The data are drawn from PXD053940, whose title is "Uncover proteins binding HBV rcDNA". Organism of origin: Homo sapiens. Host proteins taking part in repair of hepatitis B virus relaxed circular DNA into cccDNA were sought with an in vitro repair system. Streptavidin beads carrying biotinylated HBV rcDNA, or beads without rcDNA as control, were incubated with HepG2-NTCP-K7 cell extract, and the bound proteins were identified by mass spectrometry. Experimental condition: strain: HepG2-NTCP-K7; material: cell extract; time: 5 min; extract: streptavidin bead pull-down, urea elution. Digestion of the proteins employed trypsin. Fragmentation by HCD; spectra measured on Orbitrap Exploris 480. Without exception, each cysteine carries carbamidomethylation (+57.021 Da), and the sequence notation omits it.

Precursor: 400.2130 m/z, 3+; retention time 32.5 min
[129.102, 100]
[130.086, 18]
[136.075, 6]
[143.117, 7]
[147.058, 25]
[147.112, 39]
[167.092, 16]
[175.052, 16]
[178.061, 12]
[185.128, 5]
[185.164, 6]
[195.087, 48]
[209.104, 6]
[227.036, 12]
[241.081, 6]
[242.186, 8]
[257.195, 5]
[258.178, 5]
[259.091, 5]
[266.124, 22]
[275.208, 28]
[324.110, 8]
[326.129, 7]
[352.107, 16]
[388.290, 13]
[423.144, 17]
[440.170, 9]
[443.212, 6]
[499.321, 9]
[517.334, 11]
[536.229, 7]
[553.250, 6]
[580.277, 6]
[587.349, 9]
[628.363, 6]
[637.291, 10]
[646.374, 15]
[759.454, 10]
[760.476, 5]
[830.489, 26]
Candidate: [Carbamyl]-MGHALEEIKK [good]
Monoisotopic mass: 1197.6176 Da; Intensity explained: 79%; Backbone bonds with an ion: 8 of 9; Source protein: KH domain-containing, RNA-binding, signal transduction-associated protein 3 (KHDRBS3, O75525); Position in protein: 144-153; Residues the ladder does not order: G2-H3
What each peak is:
y1-H2O	129.10
y1-NH3	130.09
a1	147.06
y1	147.11
internal-GH-CO	167.09
b1	175.05
internal-AL	185.13
internal-GH	195.09
internal-HA	209.10
internal-EE-H2O	241.08
internal-IK	242.19
y2-H2O	257.20
y2-NH3	258.18
internal-EE	259.09
internal-GHA	266.12
y2	275.21
y3	388.29
b4	440.17
internal-ALEE	443.21
y4-H2O	499.32
y4	517.33
b5	553.25
y5-H2O	628.36
y5	646.37
y6	759.45
y7	830.49